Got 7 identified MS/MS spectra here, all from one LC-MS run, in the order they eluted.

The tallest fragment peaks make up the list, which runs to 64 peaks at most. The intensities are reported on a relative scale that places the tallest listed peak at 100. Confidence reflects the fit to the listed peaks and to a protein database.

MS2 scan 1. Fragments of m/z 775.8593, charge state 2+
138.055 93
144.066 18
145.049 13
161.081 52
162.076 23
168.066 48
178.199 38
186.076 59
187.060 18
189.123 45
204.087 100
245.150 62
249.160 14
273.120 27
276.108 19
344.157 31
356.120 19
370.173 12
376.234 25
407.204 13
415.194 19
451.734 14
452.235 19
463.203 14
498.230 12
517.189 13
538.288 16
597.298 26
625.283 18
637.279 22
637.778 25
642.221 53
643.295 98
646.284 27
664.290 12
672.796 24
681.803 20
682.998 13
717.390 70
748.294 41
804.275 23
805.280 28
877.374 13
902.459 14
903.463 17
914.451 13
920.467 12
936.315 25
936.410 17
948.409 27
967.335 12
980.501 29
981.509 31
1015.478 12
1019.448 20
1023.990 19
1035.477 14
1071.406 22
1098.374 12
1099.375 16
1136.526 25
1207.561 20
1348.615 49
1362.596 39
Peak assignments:
189.123 y2
936.410 y10
1035.477 y11
1136.526 y12
1207.561 y13
273.120 b3
344.157 b4
415.194 b5
646.284 b14 2+
1362.596 b15
681.803 b15 2+
498.230 b6-H2O
597.298 b7-H2O
637.279 b14-H2O 2+
672.796 b15-H2O 2+
637.778 b14-H2O 2+ 13C
Leading candidate: SANAATVKM(ox)GGDDGALG
Confidence: fairly high
Competing matches: none found
Species: Physcomitrium patens
Residues the ladder does not order: S1-N3, K8-G14, L16-G17

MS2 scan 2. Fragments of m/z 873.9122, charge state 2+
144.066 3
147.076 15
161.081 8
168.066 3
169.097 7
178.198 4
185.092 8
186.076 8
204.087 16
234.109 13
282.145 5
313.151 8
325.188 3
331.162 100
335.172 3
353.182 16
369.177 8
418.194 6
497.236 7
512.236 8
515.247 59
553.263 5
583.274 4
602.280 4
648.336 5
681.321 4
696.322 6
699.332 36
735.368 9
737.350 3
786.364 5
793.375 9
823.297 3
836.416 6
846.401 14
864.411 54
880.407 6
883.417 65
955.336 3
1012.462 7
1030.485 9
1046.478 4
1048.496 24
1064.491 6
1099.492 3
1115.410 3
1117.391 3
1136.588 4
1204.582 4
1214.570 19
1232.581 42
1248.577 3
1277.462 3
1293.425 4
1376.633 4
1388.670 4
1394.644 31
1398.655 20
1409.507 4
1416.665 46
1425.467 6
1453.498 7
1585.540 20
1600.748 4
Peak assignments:
147.076 y1
234.109 y2
331.162 y3
418.194 y4
515.247 y5
602.280 y6
699.332 y7
786.364 y8
883.417 y9
1012.462 y10
1099.492 y11
1394.644 y14
169.097 b2
353.182 b4
648.336 b7
735.368 b8
864.411 b9
1048.496 b11
1232.581 b13
1416.665 b15
1600.748 b17
313.151 y3-H2O
497.236 y5-H2O
681.321 y7-H2O
1376.633 y14-H2O
335.172 b4-H2O
846.401 b9-H2O
1030.485 b11-H2O
1214.570 b13-H2O
1398.655 b15-H2O
325.188 a4
836.416 a9
1204.582 a13
1388.670 a15
185.092 PS internal
282.145 PPS internal
369.177 PSPS internal
512.236 PPTSE internal
553.263 PSPSPS internal
Leading candidate: APPSPPTSEPSPSPSPSQ
Confidence: high
Competing matches: none found
Species: Physcomitrium patens
Residues the ladder does not order: A1-P2, P3-S4, P5-T7

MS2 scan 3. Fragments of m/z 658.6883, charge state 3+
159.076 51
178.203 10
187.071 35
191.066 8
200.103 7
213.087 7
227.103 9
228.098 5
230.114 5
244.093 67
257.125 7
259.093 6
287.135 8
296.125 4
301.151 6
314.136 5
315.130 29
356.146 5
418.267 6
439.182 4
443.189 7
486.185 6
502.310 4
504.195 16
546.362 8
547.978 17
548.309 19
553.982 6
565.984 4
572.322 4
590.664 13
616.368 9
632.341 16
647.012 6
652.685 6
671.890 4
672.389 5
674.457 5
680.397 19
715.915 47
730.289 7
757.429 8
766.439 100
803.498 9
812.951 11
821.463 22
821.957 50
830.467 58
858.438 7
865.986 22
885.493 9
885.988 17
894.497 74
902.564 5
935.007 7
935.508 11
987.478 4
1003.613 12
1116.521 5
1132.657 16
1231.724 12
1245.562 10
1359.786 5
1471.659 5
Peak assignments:
418.267 y4
546.362 y5
674.457 y6
803.498 y7
902.564 y8
1003.613 y9
502.310 y9 2+
1132.657 y10
1231.724 y11
616.368 y11 2+
1359.786 y12
680.397 y12 2+
715.915 y13 2+
766.439 y14 2+
830.467 y15 2+
865.986 y16 2+
894.497 y17 2+
187.071 b2
244.093 b3
315.130 b4
443.189 b5
757.429 y14-H2O 2+
821.463 y15-H2O 2+
821.957 y15-NH3 2+
885.493 y17-H2O 2+
885.988 y17-NH3 2+
159.076 a2
287.135 a4
652.685 p-H2O 3+
200.103 AQ internal
230.114 QT internal
257.125 GAQ internal
301.151 AQT internal
Leading candidate: DAGAQTAQVETVEKKASIK
Confidence: high
Competing matches: none found
Species: Physcomitrium patens
Residues the ladder does not order: D1-A2, A16-K19
Further peaks fit a co-eluting peptide: TPPPAPAPEEEEPEPDTGD (3+), giving y2 191.066, y5 504.195, b7 632.341, y7 730.289, b9 858.438, b10 987.478, b11 1116.521, b12 1245.562, b14 1471.659

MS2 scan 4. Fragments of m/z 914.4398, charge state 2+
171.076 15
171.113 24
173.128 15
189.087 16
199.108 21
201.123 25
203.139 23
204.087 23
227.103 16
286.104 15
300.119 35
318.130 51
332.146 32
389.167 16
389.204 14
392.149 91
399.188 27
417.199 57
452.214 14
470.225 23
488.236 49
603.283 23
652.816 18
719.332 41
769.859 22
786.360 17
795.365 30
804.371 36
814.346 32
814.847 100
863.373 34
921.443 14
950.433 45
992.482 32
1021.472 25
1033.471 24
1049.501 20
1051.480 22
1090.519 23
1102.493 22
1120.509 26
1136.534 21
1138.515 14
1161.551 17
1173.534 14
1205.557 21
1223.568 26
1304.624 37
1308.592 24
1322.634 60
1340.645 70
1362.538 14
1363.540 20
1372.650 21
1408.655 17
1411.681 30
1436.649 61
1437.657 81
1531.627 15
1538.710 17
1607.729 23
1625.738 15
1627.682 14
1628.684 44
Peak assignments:
203.139 y2
1340.645 y14
1411.681 y15
189.087 b2
318.130 b3
417.199 b4
488.236 b5
921.443 b9
992.482 b10
1049.501 b11
1136.534 b12
1223.568 b13
1322.634 b14
1437.657 b15
719.332 b15 2+
1538.710 b16
769.859 b16 2+
1625.738 b17
171.076 b2-H2O
300.119 b3-H2O
399.188 b4-H2O
470.225 b5-H2O
1205.557 b13-H2O
603.283 b13-H2O 2+
1304.624 b14-H2O
652.816 b14-H2O 2+
1607.729 b17-H2O
804.371 b17-H2O 2+
389.204 a4
171.113 VA internal
173.128 SL-CO internal
201.123 SL internal
389.167 SSVD internal
Leading candidate: STEVAPAHQAGSSVDTSLA
Confidence: high
Competing matches: none found
Species: Physcomitrium patens
Residues the ladder does not order: S1-T2, P6-Q9, L18-A19

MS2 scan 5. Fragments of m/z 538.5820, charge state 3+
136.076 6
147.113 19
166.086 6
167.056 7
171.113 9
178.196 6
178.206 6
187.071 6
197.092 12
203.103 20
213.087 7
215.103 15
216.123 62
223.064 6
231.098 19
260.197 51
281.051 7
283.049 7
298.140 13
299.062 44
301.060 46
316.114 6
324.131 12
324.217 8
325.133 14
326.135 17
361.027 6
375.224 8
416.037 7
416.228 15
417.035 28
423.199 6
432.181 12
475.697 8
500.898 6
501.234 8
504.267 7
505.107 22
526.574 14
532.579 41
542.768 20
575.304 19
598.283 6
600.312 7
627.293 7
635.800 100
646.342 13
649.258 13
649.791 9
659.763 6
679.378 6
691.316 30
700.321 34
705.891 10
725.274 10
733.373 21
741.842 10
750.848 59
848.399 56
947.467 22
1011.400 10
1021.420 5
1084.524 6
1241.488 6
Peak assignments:
147.113 y1
260.197 y2
375.224 y3
504.267 y4
575.304 y5
646.342 y6
733.373 y7
848.399 y8
947.467 y9
1084.524 y10
542.768 y10 2+
635.800 y12 2+
700.321 y13 2+
750.848 y14 2+
500.898 y14 3+
215.103 b2
598.283 y11-H2O 2+
627.293 y12-NH3 2+
691.316 y13-H2O 2+
741.842 y14-H2O 2+
197.092 b2-H2O
326.135 b3-H2O
649.258 b6-H2O
325.133 b6-H2O 2+
432.181 b8-H2O 2+
475.697 b9-H2O 2+
1021.420 b10-H2O
532.579 p-H2O 3+
187.071 EG internal
203.103 TE-CO internal
213.087 TE-H2O internal
231.098 TE internal
316.114 EGE internal
324.131 GEH internal
423.199 GEHV internal
501.234 y14 3+ 13C
Leading candidate: (ac)-ATEGEHVDSAAEDLK
Confidence: high
Competing matches: none found
Species: Physcomitrium patens
Residues the ladder does not order: G4-E5

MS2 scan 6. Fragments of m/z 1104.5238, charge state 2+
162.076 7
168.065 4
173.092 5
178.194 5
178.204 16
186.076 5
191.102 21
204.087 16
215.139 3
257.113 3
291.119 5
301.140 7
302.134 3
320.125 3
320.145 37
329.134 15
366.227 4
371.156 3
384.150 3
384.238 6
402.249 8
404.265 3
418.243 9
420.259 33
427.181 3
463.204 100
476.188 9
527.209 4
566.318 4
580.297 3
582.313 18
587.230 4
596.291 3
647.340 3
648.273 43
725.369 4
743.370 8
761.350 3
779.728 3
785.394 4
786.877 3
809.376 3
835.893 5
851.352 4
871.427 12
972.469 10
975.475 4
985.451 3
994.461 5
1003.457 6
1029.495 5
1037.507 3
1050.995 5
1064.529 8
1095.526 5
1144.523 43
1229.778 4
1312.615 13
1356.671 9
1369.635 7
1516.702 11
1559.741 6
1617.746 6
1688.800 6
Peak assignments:
1064.529 y11
743.370 b7
871.427 b8
972.469 b9
1029.495 b10
1144.523 b11
1312.615 b13
1369.635 b14
1516.702 b15
1617.746 b16
809.376 b16 2+
1688.800 b17
1003.457 b20 2+
835.893 b17-H2O 2+
994.461 b20-H2O 2+
1050.995 b21-H2O 2+
1095.526 p-H2O 2+
371.156 TGDP internal
Leading candidate: VDRDSGLQTGDPAGFTATDTLA
Confidence: high
Competing matches: none found
Residues the ladder does not order: V1-L7, P12-A13, T18-T20, L21-A22

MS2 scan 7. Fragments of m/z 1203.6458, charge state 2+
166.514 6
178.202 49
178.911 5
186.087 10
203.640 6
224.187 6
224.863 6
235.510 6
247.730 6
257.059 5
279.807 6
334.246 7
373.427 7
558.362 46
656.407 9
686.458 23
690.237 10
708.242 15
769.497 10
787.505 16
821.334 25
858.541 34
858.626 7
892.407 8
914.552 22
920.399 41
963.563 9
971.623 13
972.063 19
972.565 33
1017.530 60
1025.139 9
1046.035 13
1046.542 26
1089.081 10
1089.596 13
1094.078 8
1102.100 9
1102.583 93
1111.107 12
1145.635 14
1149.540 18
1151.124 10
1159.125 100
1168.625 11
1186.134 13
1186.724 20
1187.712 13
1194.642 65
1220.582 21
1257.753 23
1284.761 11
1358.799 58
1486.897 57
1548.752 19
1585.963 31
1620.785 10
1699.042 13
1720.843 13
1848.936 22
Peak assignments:
558.362 y6
686.458 y7
787.505 y8
858.541 y9
971.623 y10
1186.724 y12
1257.753 y13
1358.799 y14
1486.897 y15
1585.963 y16
1699.042 y17
914.552 y18 2+
972.063 y19 2+
1111.107 y21 2+
186.087 b2
708.242 b6
821.334 b7
920.399 b8
1149.540 b10
1220.582 b11
1548.752 b14
1720.843 b16
1848.936 b17
1017.530 b19 2+
1046.035 b20 2+
1102.583 b21 2+
1159.125 b22 2+
769.497 y8-H2O
1102.100 y21-H2O 2+
690.237 b6-H2O
1094.078 b21-NH3 2+
892.407 a8
1194.642 p-H2O 2+
972.565 y19 2+ 13C
1046.542 b20 2+ 13C
Leading candidate: GQYDDELVKTANTIATKGKGILA
Confidence: high
Competing matches: none found
Species: Physcomitrium patens
Residues the ladder does not order: G1-Q2, Y3-D4, N12-T13, G18-K19

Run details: The sample is from Physcomitrium patens. Sample conditions: material: gametophore; extract: endogenous peptides. There was no protease digestion in this experiment. Instrument: Q Exactive HF; fragmentation: HCD.